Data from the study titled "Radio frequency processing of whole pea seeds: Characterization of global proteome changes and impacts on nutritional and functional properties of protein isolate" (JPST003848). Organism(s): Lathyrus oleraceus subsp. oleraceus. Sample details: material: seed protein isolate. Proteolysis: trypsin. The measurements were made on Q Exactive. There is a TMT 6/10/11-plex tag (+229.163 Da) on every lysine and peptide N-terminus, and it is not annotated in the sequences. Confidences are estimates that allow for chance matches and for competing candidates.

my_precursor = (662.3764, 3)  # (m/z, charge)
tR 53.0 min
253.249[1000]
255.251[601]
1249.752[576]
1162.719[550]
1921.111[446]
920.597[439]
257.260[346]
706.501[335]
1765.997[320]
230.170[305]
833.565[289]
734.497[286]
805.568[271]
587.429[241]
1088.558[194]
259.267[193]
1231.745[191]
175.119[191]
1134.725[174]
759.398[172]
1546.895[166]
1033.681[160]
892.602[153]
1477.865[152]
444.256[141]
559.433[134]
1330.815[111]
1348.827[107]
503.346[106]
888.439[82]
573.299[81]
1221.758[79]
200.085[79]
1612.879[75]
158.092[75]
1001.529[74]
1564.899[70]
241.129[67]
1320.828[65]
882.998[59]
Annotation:
158.09: y1-NH3
175.12: y1
230.17: tag ion
444.26: y4-CH4SO
559.43: a1
573.30: y5-CH4SO
587.43: b1
706.50: a2
734.50: b2
759.40: y7-CH4SO
805.57: a3
833.57: b3
888.44: y8-CH4SO
892.60: a4
920.60: b4
1001.53: y9-CH4SO
1033.68: b5
1088.56: y10-CH4SO
1134.73: a6
1162.72: b6
1221.76: a7
1231.75: b7-H2O
1249.75: b7
1320.83: a8
1330.82: b8-H2O
1348.83: b8
1477.87: b9
1546.90: b10-H2O
1564.90: b10
Best candidate: KFVSLESVESVM[Oxidation]R
Confidence: very strong
Formula: C82[13C]8H151N19[15N]2O26S | Mass error: +0.2 ppm | Explained intensity: 64% | Bonds covered: 11 of 12 | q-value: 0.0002